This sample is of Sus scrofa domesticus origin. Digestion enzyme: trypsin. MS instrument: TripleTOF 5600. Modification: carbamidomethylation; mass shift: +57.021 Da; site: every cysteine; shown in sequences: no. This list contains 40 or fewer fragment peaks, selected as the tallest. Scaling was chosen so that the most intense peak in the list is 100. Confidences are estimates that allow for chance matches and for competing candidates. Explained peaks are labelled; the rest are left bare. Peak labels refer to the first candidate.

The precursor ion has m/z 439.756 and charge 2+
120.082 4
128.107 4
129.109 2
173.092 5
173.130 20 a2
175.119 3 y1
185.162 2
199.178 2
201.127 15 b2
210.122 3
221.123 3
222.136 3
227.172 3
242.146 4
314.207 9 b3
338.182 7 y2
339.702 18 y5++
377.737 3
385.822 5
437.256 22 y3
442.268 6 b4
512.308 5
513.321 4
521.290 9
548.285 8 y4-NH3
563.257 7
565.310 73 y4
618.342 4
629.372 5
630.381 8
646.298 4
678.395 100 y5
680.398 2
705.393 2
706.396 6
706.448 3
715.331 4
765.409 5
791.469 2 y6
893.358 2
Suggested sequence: SLIQVYR, secure
Modified residues: none
Share of listed intensity explained: 72%
Bond coverage: 6 of 6